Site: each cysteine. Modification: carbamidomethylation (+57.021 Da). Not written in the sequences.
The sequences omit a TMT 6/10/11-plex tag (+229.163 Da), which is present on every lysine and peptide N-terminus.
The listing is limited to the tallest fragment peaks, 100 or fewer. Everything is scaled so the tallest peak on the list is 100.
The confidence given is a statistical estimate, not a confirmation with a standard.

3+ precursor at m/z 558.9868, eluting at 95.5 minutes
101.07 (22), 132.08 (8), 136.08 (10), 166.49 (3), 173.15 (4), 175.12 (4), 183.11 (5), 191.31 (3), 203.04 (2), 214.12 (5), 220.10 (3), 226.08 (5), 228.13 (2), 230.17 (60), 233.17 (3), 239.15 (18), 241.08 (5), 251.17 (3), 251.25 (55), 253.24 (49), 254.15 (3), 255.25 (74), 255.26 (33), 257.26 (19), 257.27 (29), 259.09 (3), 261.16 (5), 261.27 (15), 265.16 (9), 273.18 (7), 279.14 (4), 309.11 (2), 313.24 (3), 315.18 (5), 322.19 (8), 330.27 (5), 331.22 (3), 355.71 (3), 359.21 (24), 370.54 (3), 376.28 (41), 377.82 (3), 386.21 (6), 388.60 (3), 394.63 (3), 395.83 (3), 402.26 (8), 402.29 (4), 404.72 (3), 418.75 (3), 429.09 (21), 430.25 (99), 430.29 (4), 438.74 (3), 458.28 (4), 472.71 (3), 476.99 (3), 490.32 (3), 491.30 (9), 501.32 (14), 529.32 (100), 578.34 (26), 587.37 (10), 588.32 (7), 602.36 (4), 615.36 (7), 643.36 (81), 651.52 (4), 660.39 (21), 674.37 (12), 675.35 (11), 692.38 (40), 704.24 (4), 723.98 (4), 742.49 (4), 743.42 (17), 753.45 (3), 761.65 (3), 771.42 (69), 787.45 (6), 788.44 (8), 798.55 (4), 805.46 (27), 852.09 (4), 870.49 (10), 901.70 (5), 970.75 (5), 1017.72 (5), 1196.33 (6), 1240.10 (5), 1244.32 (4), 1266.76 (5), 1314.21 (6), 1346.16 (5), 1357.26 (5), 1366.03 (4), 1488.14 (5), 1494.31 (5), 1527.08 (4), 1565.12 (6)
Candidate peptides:
1. EAVNQVLNSDK, 99%
Mods: only the fixed ones | Elemental formula: C66[13C]8H125N17[15N]2O24 | Precursor error: +1.9 ppm | Intensity explained: 53% | Backbone bonds with an ion: 10 of 10 | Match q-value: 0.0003 | Protein: Receptor expression-enhancing protein (A0A3Q2EC91) | Protein positions: 172-182 | Measured neutral mass: 1673.939 Da
Peak annotations: 529.32 -> b3; 430.25 -> b2; 643.36 -> b4; 771.42 -> b5; 230.17 -> cleaved tag; 376.28 -> y1; 692.38 -> y4; 805.46 -> y5; 578.34 -> y3; 359.21 -> b1; 101.07 -> Imm-Q; 743.42 -> a5; 501.32 -> a3; 674.37 -> y4-H2O; 675.35 -> y4-NH3; 870.49 -> b6; 491.30 -> y2; 788.44 -> y5-NH3; 402.26 -> a2; 615.36 -> a4; 787.45 -> y5-H2O; 214.12 -> int VN; 331.22 -> a1; 228.13 -> int QV

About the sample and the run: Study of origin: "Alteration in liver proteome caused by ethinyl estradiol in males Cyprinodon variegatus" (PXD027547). The sample comes from Cyprinodon variegatus. Experimental condition: run type: fraction series; material: liver; sex: male; TMT mix: 5 ethinyl estradiol 100 ng/L pools and 5 solvent control (DMSO) pools; time: 7 days exposure. Proteolytic enzyme: trypsin. The data come from LTQ Orbitrap Elite.